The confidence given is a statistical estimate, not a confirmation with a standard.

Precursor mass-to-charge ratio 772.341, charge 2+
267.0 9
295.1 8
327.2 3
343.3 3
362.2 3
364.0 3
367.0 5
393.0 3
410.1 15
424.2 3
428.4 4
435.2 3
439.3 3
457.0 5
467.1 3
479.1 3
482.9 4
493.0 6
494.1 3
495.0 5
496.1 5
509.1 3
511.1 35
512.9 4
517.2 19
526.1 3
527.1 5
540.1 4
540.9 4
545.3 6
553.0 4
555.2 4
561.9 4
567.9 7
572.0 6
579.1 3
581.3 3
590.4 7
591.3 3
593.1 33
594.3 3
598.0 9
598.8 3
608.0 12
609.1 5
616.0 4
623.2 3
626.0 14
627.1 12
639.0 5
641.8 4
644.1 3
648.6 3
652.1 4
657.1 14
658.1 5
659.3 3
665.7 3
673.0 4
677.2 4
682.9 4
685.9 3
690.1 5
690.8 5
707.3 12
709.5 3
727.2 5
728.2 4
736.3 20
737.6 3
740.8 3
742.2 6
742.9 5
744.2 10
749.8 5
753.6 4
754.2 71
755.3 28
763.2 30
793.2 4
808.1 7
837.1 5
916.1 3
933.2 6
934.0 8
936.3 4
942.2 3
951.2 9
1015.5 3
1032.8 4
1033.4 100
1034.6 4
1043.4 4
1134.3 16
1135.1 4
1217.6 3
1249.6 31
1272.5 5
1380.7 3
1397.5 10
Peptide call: YMDTPQTNPEGYK
Certainty: confident
Calculated mass: 1542.6661 Da
Cleavages seen: 9 of 12
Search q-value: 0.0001
Observed mass: 1542.667 Da
Identified fragments: 367.0 y3; 593.1 y5; 707.3 y6; 936.3 y8; 1033.4 y9; 517.2 y9++; 1134.3 y10; 1249.6 y11; 295.1 b2; 410.1 b3; 511.1 b4; 608.0 b5; 736.3 b6; 951.2 b8; 1397.5 b12; 1015.5 y9-H2O; 493.0 b4-H2O; 267.0 a2; 763.2 precursor-H2O++; 594.3 y5 isotope; 609.1 b5 isotope

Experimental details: The digest was prepared with trypsin. MS instrument: Orbitrap Fusion Lumos | fragmentation: CID. Fragment m/z values are accurate only to about 0.5.